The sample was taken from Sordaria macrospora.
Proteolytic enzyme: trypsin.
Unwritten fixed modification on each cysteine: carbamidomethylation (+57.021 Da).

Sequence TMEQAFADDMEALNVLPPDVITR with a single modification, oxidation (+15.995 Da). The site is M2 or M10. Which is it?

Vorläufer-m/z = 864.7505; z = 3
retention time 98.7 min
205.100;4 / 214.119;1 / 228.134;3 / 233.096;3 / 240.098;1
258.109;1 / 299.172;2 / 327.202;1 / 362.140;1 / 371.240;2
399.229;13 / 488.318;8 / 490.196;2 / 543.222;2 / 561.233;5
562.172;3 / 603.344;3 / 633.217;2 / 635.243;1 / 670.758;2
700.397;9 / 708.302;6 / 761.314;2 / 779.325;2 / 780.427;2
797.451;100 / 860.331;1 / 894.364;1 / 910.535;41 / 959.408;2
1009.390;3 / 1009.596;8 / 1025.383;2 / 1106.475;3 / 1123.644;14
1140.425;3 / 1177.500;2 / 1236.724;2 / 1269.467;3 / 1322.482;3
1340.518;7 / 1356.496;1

Site assignment: M10 (TMEQAFADDM(+15.99)EALNVLPPDVITR). When tested against b5 at 561.233, b6 at 708.302 and b9 at 1009.390, the placement at M10 holds and the placement at M2 does not.

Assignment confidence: 99%
Identified fragments:
- 488.318: y4
- 603.344: y5
- 700.397: y6
- 797.451: y7
- 399.229: y7 2+
- 910.535: y8
- 1009.596: y9
- 1123.644: y10
- 1236.724: y11
- 233.096: b2
- 362.140: b3
- 490.196: b4
- 561.233: b5
- 708.302: b6
- 894.364: b8
- 1009.390: b9
- 1356.496: b12
- 371.240: y3-H2O
- 780.427: y7-NH3
- 543.222: b5-H2O
- 205.100: a2
- 214.119: internal NV
- 228.134: internal LN
- 240.098: internal EQ-H2O
- 258.109: internal EQ
- 299.172: internal ALN
- 327.202: internal LNV